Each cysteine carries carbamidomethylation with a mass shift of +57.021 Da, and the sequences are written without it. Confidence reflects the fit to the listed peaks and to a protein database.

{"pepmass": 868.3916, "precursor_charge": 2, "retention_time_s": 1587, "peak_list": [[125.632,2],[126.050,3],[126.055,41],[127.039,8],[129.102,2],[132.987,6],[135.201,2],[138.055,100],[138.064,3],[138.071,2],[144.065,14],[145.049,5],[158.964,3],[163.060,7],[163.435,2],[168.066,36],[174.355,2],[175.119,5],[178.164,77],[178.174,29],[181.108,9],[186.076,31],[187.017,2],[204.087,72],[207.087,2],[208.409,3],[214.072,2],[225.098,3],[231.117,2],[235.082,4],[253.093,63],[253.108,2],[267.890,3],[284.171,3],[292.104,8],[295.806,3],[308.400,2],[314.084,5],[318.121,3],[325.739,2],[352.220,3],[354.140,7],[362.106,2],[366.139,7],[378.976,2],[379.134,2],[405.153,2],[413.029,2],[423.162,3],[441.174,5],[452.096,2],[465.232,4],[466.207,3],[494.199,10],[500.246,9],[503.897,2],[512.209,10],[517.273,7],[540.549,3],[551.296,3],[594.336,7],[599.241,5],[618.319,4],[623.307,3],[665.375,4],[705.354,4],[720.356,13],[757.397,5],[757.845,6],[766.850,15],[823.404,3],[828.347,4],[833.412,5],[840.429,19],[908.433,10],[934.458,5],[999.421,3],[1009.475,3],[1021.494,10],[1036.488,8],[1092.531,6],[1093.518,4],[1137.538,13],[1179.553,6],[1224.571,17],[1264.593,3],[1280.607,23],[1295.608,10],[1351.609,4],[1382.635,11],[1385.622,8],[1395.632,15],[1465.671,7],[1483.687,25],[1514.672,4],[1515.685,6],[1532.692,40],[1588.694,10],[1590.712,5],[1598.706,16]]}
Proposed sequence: HDTSASTQS(+203.08)TPASSR 60%; else HDTSASTQSTPASS(+203.08)R 20%
Localization is not certain.
Labelled peaks (top candidate): y1 = 175.119, a2 = 225.098, b2-H2O = 235.082, b2 = 253.093, b3 = 354.140, b4-H2O = 423.162, b4 = 441.174, b5-H2O = 494.199, y5-NH3 = 500.246, b5 = 512.209, y5 = 517.273, b6 = 599.241, y6 = 618.319, b8 = 828.347, y7 = 908.433, y8 = 1036.488, y9 = 1137.538, y10 = 1224.571, y11 = 1295.608, y12 = 1382.635, y13-H2O = 1465.671, y13 = 1483.687, y14 = 1598.706

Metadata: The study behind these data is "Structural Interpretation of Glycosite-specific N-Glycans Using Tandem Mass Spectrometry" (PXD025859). Recorded for this sample: organism: Mus musculus; material: brain; treatment: untreated; extract: C18 desalting, MAX then HILIC glycopeptide enrichment. Proteins were digested with trypsin. MS/MS on Orbitrap Fusion Lumos, fragmentation by HCD.